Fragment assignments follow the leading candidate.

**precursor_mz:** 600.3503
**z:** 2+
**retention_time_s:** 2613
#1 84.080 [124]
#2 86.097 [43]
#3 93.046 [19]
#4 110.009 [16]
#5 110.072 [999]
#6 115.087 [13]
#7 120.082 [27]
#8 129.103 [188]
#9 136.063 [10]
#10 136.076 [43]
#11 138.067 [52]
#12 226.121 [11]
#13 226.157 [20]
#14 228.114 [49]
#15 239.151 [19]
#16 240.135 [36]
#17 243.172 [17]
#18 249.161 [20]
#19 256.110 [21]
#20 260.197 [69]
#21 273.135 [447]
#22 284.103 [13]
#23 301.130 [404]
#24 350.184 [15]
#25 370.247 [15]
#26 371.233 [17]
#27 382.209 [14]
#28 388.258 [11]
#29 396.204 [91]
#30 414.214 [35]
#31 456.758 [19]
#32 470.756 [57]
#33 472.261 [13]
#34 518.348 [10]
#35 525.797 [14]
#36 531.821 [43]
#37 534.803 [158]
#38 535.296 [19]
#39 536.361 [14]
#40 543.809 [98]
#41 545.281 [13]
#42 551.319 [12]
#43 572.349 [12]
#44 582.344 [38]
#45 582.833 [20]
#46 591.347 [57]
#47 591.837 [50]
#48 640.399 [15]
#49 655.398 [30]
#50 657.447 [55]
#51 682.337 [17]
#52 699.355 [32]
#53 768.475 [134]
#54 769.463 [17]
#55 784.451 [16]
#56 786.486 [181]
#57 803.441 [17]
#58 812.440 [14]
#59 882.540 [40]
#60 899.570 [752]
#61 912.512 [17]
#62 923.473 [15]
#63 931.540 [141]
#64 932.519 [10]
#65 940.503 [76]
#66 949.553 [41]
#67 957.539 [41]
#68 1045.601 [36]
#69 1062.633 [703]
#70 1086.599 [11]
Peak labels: 260.197 (y2+ +KL), 388.258 (y3+ +Q), 657.447 (y5+ +RI), 786.486 (y6+ +E), 899.570 (y7+ +I), 1062.633 (y8+ +Y), 531.821 (y8++), 301.130 (b2+ +HY), 414.214 (b3+ +I), 699.355 (b5+ +ER), 350.184 (b5++), 812.440 (b6+ +I), 940.503 (b7+ +Q), 470.756 (b7++), 534.803 (b8++ +K), 243.172 (y2-NH3+), 370.247 (y3-H2O+), 371.233 (y3-NH3+), 768.475 (y6-H2O+), 769.463 (y6-NH3+), 882.540 (y7-NH3+), 1045.601 (y8-NH3+), 396.204 (b3-H2O+), 682.337 (b5-NH3+), 923.473 (b7-NH3+), 525.797 (b8-H2O++), 273.135 (a2+), 784.451 (a6+), 912.512 (a7+), 591.347 (prec-H2O++), 591.837 (prec-NH3++), 84.080 (K-NH3 immonium), 86.097 (L/I immonium), 110.072 (H immonium), 136.076 (Y immonium)
Top hit: HYIERIQKL (prob. 0.99)
Calculated monoisotopic mass: 1198.6822 Da
Mass error: +3.2 ppm
Matched intensity: 81%
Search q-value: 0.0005
From protein: KN motif and ankyrin repeat domain-containing protein 1 (KANK1, Q14678)
Protein positions: 825-833
Measured neutral mass: 1198.686 Da

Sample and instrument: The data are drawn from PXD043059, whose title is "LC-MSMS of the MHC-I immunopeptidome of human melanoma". The sample was sourced from Homo sapiens. Conditions of this sample: extract: MHC class I immunoprecipitated peptides. Note that the peptides were measured with no protease digestion. Acquisition was done on orbitrap.